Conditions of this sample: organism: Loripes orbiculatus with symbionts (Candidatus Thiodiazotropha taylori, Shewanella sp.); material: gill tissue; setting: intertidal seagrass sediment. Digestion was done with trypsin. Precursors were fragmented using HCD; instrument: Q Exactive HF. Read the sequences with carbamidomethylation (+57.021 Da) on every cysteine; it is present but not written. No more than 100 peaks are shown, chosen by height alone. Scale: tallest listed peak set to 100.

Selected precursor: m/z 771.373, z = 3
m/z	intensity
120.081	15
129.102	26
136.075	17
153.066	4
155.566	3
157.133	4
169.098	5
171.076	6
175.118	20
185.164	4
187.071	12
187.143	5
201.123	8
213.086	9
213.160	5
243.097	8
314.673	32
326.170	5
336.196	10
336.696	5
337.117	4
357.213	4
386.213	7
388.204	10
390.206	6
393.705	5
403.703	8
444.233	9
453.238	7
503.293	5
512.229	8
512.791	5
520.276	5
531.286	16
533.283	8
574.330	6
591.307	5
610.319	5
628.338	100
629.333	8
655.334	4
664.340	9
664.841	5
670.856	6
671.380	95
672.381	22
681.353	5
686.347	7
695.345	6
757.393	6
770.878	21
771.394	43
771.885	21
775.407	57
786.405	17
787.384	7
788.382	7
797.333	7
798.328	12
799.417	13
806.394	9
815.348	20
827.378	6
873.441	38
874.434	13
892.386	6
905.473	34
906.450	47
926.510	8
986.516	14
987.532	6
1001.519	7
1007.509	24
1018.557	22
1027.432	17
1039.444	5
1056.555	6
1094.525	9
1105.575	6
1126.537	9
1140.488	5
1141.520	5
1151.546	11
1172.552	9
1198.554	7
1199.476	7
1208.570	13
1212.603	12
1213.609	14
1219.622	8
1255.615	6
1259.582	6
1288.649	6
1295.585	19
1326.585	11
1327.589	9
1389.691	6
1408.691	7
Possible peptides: {"ADGSQENLPDLGELSDPALQSR": 0.99}
Elemental formula: C95H154N28O39
Calculated monoisotopic mass: 2311.0928 Da
Protein match: Adenylyl-sulfate reductase (JAZ07_16150, A0A9E4P396)
Observed mass: 2311.097 Da
Residues the ladder does not order: A1-D2, G3-L8, P9-D10, L11-E13, Q20-S21
Annotation:
175.118	y1
390.206	y3
503.293	y4
574.330	y5
671.380	y6
336.196	y6^2
786.405	y7
393.705	y7^2
873.441	y8
986.516	y9
187.071	b2
815.348	b8
1027.432	b10
1326.585	b13
797.333	b8-H2O
798.328	b8-NH3
326.170	LPD internal
512.229	PDLGE internal
336.696	y6^2+i
672.381	y6+i
1327.589	b13+i
Likely interfering peptide: KDLYANTVLSGGSTMFPGIADR, charge 3, m/z 771.72; its peaks: b3 357.213, b4 520.276, y5 531.286, b5 591.307, y6 628.338, y7 775.407, b8 905.473, y8 906.450, b9 1018.557, y10 1094.525, y11 1151.546, y12 1208.570, b12 1219.622, y14 1408.691